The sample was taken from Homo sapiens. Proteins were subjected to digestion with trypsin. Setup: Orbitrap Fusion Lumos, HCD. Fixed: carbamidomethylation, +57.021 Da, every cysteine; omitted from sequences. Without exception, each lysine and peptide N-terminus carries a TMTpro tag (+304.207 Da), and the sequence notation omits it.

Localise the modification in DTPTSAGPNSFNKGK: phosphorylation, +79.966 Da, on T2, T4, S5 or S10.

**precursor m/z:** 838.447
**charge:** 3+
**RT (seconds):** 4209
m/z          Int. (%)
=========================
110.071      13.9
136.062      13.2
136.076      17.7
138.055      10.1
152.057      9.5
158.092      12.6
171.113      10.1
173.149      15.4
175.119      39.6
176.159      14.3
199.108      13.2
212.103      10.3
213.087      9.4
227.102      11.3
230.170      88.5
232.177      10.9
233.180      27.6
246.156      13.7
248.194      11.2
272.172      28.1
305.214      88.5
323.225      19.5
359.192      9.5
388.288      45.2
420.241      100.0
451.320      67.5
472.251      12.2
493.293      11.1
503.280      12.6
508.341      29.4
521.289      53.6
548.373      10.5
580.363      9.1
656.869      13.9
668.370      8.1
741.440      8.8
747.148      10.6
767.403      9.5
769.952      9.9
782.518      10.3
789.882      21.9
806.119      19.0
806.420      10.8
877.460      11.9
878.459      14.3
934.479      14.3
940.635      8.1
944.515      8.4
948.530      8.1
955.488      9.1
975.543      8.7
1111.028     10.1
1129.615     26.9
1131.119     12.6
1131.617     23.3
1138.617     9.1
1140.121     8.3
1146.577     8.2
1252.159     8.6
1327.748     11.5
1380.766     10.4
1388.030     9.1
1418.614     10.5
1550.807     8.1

b5 at 806.420, b6 at 877.460 and b7 at 934.479 can be matched with the modification on S10, but not with it on S5. b5 at 806.420, b6 at 877.460 and b7 at 934.479 can be explained by S10 but not by T4. Take b2 at 521.289, b6 at 877.460 and b7 at 934.479: this evidence fits S10 and not T2. S10 is the modified position, so the peptide reads DTPTSAGPNS(ph)FNKGK.

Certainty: very strong, 99%
Identified fragments:
451.320	y1
508.341	y2
940.635	y3
420.241	b1
521.289	b2
806.420	b5
877.460	b6
934.479	b7
741.440	y8-98^2+
769.952	y9-98^2+
503.280	b2-18
493.293	a2
305.214	cleaved tag